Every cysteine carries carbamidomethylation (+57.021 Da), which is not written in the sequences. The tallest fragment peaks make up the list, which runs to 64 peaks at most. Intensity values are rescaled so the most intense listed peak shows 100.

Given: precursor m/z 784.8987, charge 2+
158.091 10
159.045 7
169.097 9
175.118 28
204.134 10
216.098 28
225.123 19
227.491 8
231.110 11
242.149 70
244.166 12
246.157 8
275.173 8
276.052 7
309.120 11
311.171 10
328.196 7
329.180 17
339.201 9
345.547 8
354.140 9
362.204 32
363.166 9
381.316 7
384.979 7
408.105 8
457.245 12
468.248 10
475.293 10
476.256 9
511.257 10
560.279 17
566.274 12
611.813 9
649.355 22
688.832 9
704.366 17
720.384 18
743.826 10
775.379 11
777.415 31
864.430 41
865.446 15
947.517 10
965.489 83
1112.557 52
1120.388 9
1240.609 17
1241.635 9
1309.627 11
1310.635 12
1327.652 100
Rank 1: IQSQFTSGASSISQK
Confidence: 99%
Other possibilities: none close
Monoisotopic mass: 1567.7842 Da
Intensity explained: 66%
Cleavages seen: 11 of 14
Stretches of unproven order: I1-Q2, Q14-K15
Peak labels: y2 (275.17) | y3 (362.20) | y4 (475.29) | y6 (649.36) | y7 (720.38) | y8 (777.42) | y9 (864.43) | y10 (965.49) | y11 (1112.56) | y12 (1240.61) | y13 (1327.65) | b2 (242.15) | b3 (329.18) | b4 (457.25) | y12-H2O²⁺ (611.81) | y13-H2O (1309.63) | y13-NH3 (1310.64) | b2-NH3 (225.12) | b3-H2O (311.17) | int. QS (216.10) | int. SQF (363.17)

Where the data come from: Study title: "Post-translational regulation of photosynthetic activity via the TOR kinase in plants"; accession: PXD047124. Origin (species): Nicotiana benthamiana. The study asks how TOR kinase regulates the chloroplast ppGpp synthase RSH3. Proteomic runs in Nicotiana benthamiana leaves test proximity labelling of proteins by TurboID-LST8 against a TurboID-YFP control (with or without co-expressed RSH3-GFP, 30 min or 2 h biotin). They also map phosphosites on immunoprecipitated RSH3 N-terminal region-GFP after TOR inhibition with AZD-8055 or a mock control. Sample details: material: leaf; treatment: biotin labelling; time: 30 min; extract: streptavidin enrichment of biotinylated proteins. Peptides were generated by digestion with trypsin. Spectra from Q Exactive, fragmentation method HCD.